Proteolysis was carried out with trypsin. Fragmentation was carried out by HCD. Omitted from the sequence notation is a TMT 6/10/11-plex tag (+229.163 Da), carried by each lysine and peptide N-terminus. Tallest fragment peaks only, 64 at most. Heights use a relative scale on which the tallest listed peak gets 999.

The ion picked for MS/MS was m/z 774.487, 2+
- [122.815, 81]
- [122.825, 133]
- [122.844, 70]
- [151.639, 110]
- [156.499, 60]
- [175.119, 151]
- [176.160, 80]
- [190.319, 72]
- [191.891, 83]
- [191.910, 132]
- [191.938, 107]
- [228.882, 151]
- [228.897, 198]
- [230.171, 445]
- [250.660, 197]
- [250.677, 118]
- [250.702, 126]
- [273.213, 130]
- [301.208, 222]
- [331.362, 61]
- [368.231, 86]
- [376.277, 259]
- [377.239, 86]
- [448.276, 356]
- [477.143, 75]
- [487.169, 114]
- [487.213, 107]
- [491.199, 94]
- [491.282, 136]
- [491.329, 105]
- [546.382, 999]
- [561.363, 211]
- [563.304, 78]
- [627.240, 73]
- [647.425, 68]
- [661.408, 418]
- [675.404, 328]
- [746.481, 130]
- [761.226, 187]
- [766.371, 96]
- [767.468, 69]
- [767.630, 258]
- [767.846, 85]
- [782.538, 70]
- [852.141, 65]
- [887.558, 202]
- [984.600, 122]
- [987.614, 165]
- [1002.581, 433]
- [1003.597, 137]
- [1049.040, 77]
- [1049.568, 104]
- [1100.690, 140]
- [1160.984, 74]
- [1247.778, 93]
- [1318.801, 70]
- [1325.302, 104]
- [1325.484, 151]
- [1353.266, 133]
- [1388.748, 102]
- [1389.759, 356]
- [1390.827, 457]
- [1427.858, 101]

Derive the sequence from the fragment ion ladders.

The uncharged mass of the precursor at m/z 774.487 (2+) is 1546.959 Da.

y-ion series, C-terminus onward, starting at 19.018 (water plus a proton):
y1 376.277: +357.259 = K(+229.16)
y3 546.382: +170.105 = perhaps A + V, or G + L/I (order unknown)
y4 661.408: +115.026 = D
y? 987.614: +326.206 = a gap of unknown composition
y? 1100.690: +113.076 = L/I
Last y ion to whole peptide (MH+): 447.28 = perhaps A + F, after taking off the terminal +229.16 (order unknown)

b ladder (N-terminus first), start = proton (1.007):
b1 301.208: +300.201 = A with the terminal +229.16
b2 448.276: +147.068 = F
b3 561.363: +113.087 = L/I
b4 675.404: +114.041 = N
b6 887.558: +212.154 = perhaps L/I + V (order unknown)
b7 1002.581: +115.023 = D
Delta (MH+ - H2O - last b): 527.38 = a gap of unknown composition

That gives AFLN[212.154]D[170.105]K; these steps do not settle the rest. L = Leu or Ile.

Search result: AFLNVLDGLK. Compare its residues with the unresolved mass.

- VL: calculated 212.152, observed 212.154
- GL: calculated 170.106, observed 170.105
Its calculated mass is 1546.949 Da, and the precursor gives 1546.959.

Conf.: 0.99
What each peak is: 376.277: y1 +K, 546.382: y3 +GL, 661.408: y4 +D, 987.614: y7 +NVL, 1100.690: y8 +L, 301.208: b1 +A, 448.276: b2 +F, 561.363: b3 +L, 675.404: b4 +N, 887.558: b6 +VL, 1002.581: b7 +D, 273.213: a1, 230.171: intact tag